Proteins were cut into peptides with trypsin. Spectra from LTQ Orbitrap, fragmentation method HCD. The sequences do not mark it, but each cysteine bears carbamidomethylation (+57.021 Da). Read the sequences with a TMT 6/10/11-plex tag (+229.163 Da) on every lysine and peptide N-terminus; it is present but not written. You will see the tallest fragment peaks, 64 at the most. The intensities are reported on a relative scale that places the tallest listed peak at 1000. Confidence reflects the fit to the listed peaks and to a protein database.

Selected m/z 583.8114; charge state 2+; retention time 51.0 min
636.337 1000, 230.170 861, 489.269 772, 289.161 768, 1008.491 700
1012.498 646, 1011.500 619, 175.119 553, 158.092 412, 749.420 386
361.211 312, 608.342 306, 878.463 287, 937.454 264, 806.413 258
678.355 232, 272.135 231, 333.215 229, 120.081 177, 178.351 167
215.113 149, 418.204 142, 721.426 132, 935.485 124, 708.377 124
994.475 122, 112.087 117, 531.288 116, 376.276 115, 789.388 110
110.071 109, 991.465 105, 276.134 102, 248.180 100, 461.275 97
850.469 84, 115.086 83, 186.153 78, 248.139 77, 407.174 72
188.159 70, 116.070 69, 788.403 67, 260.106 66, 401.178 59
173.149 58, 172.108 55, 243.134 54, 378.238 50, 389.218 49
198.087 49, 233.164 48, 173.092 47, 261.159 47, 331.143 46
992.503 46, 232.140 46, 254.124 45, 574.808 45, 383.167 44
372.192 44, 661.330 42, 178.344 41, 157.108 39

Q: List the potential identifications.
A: MQFIEGGR
Probability: 0.99

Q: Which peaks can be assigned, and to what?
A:
| m/z | ion |
|---|---|
| 636.337 | b3 |
| 230.170 | tag ion |
| 489.269 | b2 |
| 289.161 | y3 |
| 175.119 | y1 |
| 158.092 | y1-NH3 |
| 749.420 | b4 |
| 361.211 | b1 |
| 608.342 | a3 |
| 878.463 | b5 |
| 806.413 | y7 |
| 678.355 | y6 |
| 272.135 | y3-NH3 |
| 333.215 | a1 |
| 120.081 | F immonium |
| 215.113 | y2-NH3 |
| 418.204 | y4 |
| 721.426 | a4 |
| 935.485 | b6 |
| 112.087 | R-NH3 immonium |
| 531.288 | y5 |
| 789.388 | y7-NH3 |
| 276.134 | int QF |
| 461.275 | a2 |
| 850.469 | a5 |
| 248.139 | int QF-CO |
| 788.403 | y7-H2O |
| 401.178 | y4-NH3 |
| 243.134 | int IE |
| 389.218 | int QFI |
| 233.164 | int FI-CO |
| 261.159 | int FI |
| 992.503 | b7 |
| 232.140 | y2 |
| 574.808 | precursor-H2O^2 |
| 661.330 | y6-NH3 |
| 157.108 | y1-H2O |